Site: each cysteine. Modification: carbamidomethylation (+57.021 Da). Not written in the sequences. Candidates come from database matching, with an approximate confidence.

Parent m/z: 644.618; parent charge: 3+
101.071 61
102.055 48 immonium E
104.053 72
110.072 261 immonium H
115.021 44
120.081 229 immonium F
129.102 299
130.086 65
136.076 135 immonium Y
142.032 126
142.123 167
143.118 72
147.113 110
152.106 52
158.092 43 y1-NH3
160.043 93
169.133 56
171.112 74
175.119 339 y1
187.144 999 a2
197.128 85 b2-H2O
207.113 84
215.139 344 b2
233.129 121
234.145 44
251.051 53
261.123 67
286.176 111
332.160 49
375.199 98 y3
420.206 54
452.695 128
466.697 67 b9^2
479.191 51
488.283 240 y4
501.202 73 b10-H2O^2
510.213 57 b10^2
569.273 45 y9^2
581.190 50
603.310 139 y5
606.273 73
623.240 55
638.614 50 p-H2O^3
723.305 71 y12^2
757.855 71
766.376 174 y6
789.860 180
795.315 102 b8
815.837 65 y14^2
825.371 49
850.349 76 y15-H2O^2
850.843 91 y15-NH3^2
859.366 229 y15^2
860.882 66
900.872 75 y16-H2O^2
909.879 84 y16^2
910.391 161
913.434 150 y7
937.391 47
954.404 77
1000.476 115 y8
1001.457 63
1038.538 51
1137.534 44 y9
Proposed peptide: LTSNAGNDHSFYDLAER plus a sodium ion in place of a proton (+21.982 Da), site not determined, 90%
Protein match: Fibrinogen alpha chain (LOC106578169, A0A1S3N9Y0) | Residues: 114-130 | Organism: Salmo salar | Neutral mass: 1930.832 Da

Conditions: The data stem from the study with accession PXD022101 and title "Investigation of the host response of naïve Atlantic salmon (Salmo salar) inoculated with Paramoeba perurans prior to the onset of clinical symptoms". The sample was sourced from Salmo salar. Digest: trypsin. For these measurements the instrument was Q Exactive and fragmentation was done by HCD.